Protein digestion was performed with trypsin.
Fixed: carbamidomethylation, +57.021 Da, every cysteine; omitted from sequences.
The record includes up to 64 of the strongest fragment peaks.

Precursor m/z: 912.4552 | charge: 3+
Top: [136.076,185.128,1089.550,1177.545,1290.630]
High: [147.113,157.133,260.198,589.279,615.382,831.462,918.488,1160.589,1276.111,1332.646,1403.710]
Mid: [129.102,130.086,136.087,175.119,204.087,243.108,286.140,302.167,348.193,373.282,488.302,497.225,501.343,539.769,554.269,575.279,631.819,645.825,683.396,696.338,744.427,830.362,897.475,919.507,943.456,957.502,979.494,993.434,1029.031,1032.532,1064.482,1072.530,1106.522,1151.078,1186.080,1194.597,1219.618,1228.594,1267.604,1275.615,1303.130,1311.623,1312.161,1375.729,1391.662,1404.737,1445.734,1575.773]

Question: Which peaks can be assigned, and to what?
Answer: {"147.113": "y1", "260.198": "y2", "373.282": "y3", "501.343": "y4", "615.382": "y5", "744.427": "y6", "831.462": "y7", "918.488": "y8", "1032.532": "y9", "1089.550": "y10", "1160.589": "y11", "1275.615": "y12", "1332.646": "y13", "1445.734": "y14", "979.494": "y18++", "1029.031": "y19++", "1151.078": "y21++", "1194.597": "y22++", "1276.111": "y23++", "1311.623": "y24++", "185.128": "b2", "348.193": "b3", "1177.545": "b10", "589.279": "b10++", "1290.630": "b11", "645.825": "b11++", "1403.710": "b12", "1575.773": "b14", "129.102": "y1-H2O", "130.086": "y1-NH3", "1072.530": "y10-NH3", "1186.080": "y22-NH3++", "1267.604": "y23-NH3++", "1303.130": "y24-NH3++", "157.133": "a2", "1375.729": "a12", "243.108": "internal NQ", "286.140": "internal LGD", "136.076": "imm. Y"}

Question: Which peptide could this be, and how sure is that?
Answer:
  IAYSDEVRNELLGDAGNSSENQLIK 0.99